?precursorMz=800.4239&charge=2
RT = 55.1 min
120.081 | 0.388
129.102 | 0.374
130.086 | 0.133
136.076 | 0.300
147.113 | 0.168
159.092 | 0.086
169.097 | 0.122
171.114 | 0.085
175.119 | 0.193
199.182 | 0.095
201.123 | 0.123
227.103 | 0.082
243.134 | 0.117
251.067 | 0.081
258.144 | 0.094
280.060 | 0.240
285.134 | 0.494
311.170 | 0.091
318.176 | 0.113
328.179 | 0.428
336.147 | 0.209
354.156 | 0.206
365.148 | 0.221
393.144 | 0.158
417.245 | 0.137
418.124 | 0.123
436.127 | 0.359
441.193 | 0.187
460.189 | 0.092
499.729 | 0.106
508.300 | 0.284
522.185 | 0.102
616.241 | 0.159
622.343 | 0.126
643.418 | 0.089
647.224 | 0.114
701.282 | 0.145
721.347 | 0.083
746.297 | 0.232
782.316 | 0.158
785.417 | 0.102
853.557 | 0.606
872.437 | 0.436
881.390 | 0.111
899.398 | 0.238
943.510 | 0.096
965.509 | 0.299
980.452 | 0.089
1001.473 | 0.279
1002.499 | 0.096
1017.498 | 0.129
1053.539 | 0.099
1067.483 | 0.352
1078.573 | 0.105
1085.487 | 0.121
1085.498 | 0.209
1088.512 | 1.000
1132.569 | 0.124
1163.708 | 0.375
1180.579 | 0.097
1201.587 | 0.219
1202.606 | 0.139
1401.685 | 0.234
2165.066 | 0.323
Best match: VVSLLSESYNPHVR
Confidence: 0.90
Other candidates: none in contention
Modified residues: none | Elemental formula: C71H114N20O22 | Monoisotopic mass: 1598.8417 Da | Mass error: -5.3 ppm | Intensity explained: 24% | Protein: 26S proteasome non-ATPase regulatory subunit 1 (PSMD1, Q99460) | Observed mass: 1598.833 Da | Cleavage: one end was not made by the enzyme | Order not fixed by the main ion series: V1-L4, P11-V13
Identified fragments: 136.076 is Y immonium; 175.119 is y1; 365.148 is int SYN; 508.300 is y4; 622.343 is y5; 785.417 is y6; 872.437 is y7; 1001.473 is y8; 1088.512 is y9; 1201.587 is y10

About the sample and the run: The sample was taken from Homo sapiens. The proteins were cleaved with trypsin.